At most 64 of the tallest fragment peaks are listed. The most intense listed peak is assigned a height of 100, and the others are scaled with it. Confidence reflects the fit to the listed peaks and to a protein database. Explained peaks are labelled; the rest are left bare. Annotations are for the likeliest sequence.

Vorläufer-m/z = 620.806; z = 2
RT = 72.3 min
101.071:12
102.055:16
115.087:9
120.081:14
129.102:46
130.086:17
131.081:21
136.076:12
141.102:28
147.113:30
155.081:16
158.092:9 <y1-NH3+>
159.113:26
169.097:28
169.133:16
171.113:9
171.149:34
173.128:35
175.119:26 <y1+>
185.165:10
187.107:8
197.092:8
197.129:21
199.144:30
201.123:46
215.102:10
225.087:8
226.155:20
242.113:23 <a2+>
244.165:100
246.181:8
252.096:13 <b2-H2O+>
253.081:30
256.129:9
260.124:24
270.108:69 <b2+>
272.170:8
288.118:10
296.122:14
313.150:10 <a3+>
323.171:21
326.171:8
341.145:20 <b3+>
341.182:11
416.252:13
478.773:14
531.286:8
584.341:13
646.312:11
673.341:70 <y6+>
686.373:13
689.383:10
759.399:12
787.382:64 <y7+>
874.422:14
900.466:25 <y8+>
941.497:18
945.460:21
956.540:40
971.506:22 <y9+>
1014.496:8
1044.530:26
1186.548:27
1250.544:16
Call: D[+57.0215]PAINPGGWTR
Match confidence: weak
Not ruled out: [+57.0215]-DPAINPGGWTR (very weak)
Precursor neutral mass: 1239.597 Da

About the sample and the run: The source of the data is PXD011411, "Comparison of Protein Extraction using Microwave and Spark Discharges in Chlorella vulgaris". The analysed material came from Chlorella vulgaris. The sample: material: whole cells; treatment: spark discharge; extract: pellet; time: directly processed. The peptides come from proteins digested with trypsin. Spectra from Q Exactive, fragmentation method HCD.